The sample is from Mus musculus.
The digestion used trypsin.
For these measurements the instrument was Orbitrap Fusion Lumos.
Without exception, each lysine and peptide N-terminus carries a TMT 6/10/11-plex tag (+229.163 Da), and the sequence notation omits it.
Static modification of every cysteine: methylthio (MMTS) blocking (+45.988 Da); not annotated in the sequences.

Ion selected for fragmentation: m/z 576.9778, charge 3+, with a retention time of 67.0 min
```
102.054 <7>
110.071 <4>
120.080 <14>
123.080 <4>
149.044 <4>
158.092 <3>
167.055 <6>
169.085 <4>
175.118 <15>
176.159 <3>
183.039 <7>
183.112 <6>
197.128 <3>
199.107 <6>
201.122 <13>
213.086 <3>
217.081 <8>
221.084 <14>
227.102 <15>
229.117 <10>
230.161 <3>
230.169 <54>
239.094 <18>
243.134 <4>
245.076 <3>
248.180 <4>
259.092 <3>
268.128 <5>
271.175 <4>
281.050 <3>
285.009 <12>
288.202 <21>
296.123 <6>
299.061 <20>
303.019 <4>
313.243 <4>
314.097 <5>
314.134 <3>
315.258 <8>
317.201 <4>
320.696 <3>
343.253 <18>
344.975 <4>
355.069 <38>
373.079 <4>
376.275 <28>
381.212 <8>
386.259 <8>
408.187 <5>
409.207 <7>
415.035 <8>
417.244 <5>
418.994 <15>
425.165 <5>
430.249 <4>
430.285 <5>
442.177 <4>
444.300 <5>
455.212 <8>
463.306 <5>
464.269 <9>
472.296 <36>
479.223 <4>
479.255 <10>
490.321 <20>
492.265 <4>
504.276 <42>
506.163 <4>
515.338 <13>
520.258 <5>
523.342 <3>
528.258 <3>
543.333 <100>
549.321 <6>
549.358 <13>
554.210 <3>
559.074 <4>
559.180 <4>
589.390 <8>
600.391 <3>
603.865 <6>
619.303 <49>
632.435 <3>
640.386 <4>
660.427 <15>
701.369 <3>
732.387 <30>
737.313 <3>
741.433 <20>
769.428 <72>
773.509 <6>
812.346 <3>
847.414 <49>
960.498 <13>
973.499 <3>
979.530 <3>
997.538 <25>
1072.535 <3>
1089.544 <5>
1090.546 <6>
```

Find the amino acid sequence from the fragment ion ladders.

Precursor m/z 576.9778 at 3+ works out to 1727.912 Da neutral mass.

In the y series, reading runs from the C-terminus and begins at water plus a proton (19.018):
y1 175.118: +156.100 = R
y2 288.202: +113.084 = L/I
y3 417.244: +129.042 = E
y4 504.276: +87.032 = S
y5 619.303: +115.027 = D
y6 732.387: +113.084 = L/I
y7 847.414: +115.027 = D
y8 960.498: +113.084 = L/I
y9 1089.544: +129.046 = E
Beyond the last y ion, up to the whole peptide (MH+): 639.37 = a gap, not read here

Take a proton (1.007) as the start and read the b series from the N-terminus:
b1 343.253: +342.246 = L/I with the terminal +229.16
b2 472.296: +129.043 = E
b3 543.333: +71.037 = A
b4 640.386: +97.053 = P
b5 769.428: +129.042 = E
b7 997.538: +228.110 = perhaps D + L/I, or E + V, or M + P (order unknown)

Match: LEAPELDLDSELR, calculated mass 1727.914 Da. These steps cannot tell L from I.

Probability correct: 99%
Identified fragments:
- 543.333: b3
- 769.428: b5
- 230.169: tag ion
- 619.303: y5
- 847.414: y7
- 504.276: y4
- 472.296: b2
- 732.387: y6
- 997.538: b7
- 288.202: y2
- 741.433: a5
- 343.253: b1
- 227.102: int PE
- 175.118: y1
- 960.498: y8
- 515.338: a3
- 201.122: int LD-CO
- 229.117: int LD
- 315.258: a1
- 217.081: int SE
- 455.212: int PELD
- 102.054: Imm-E
- 199.107: int PE-CO
- 1090.546: y9 13C
- 1089.544: y9
- 444.300: a2
- 417.244: y3
- 640.386: b4
- 243.134: int EL
- 271.175: y2-NH3
- 158.092: y1-NH3
- 979.530: b7-H2O